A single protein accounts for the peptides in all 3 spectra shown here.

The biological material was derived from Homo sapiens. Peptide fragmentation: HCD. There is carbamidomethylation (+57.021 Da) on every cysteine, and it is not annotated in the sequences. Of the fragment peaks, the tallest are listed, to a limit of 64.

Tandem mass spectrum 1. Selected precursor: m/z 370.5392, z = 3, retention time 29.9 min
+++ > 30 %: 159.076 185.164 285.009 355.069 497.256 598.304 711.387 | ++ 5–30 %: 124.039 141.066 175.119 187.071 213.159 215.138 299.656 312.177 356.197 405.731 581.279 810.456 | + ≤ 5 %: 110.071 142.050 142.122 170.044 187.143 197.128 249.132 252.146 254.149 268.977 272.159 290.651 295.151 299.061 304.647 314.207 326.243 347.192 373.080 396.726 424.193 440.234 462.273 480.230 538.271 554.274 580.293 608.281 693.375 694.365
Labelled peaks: y1 +R 175.119, y2 +H 312.177, y3 +Q 440.234, y4 +G 497.256, y4^2 249.132, y5 +T 598.304, y5^2 299.656, y6 +I 711.387, y6^2 356.197, y7 +V 810.456, y7^2 405.731, y8^2 +I 462.273, b2 +GE 187.071, y2-NH3 295.151, y4-NH3 480.230, y5-H2O 580.293, y5-NH3 581.279, y5-H2O^2 290.651, y6-H2O 693.375, y6-NH3 694.365, y6-H2O^2 347.192, y7-H2O^2 396.726, a2 159.076, a3 272.159, int IV-CO 185.164, int IT-CO 187.143, int IT-H2O 197.128, int IV 213.159, int IT 215.138, int VIT 314.207, int IVI 326.243, int TGQH 424.193, Imm-H 110.071
Top candidate: GEIVITGQHR 0.99

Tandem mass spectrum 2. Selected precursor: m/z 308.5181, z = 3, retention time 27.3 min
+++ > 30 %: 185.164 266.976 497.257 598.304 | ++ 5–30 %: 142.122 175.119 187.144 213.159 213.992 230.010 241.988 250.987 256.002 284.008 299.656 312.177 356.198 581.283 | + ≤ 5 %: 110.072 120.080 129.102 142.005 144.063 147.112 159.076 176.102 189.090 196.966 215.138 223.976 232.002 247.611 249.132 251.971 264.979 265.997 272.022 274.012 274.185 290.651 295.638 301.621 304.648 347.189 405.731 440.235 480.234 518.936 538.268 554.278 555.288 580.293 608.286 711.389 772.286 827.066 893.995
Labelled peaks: y1 +R 175.119, y2 +H 312.177, y3 +Q 440.235, y4 +G 497.257, y4^2 249.132, y5 +T 598.304, y5^2 299.656, y6 +I 711.389, y6^2 356.198, y7^2 +V 405.731, b2 +IV 213.159, y4-NH3 480.234, y5-H2O 580.293, y5-NH3 581.283, y5-H2O^2 290.651, y6-H2O^2 347.189, a2 185.164, int TG 159.076, int IT-CO 187.144, int IT 215.138, Imm-H 110.072
Top candidate: IVITGQHR 0.99

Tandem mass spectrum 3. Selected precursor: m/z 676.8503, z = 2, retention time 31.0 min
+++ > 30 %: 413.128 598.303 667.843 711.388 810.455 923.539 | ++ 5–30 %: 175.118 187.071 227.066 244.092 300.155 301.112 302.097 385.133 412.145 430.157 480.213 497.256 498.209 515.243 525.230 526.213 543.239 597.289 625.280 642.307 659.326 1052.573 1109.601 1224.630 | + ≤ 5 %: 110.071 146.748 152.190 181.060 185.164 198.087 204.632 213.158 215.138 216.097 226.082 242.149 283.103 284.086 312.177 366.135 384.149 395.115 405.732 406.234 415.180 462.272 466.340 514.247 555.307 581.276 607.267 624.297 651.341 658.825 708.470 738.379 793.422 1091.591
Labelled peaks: y1 +R 175.118, y2 +H 312.177, y4 +GQ 497.256, y5 +T 598.303, y6 +I 711.388, y7 +V 810.455, y7^2 405.732, y8 +I 923.539, y8^2 462.272, y9 +E 1052.573, y10 +G 1109.601, y10^2 555.307, y11 +D 1224.630, b2 +QD 244.092, b3 +G 301.112, b4 +E 430.157, b5 +I 543.239, b6 +V 642.307, y5-NH3 581.276, y7-NH3 793.422, y10-H2O 1091.591, b2-H2O 226.082, b2-NH3 227.066, b3-H2O 283.103, b3-NH3 284.086, b4-H2O 412.145, b4-NH3 413.128, b5-H2O 525.230, b5-NH3 526.213, b6-H2O 624.297, b6-NH3 625.280, a2 216.097, a5 515.243, parent-H2O^2 667.843, int IV-CO 185.164, int GE 187.071, int IV 213.158, int IT 215.138, int GEI 300.155, int DGE 302.097, int DGEI 415.180, Imm-H 110.071
Top candidate: QDGEIVITGQHR 0.99

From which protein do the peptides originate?
Activating signal cointegrator 1 complex subunit 1 (ASCC1, Q8N9N2).

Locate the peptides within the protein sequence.
QDGEIVITGQHR (127-138), GEIVITGQHR (129-138), IVITGQHR (131-138).

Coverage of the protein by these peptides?
Residue count: 12 covered of 400 total (3%).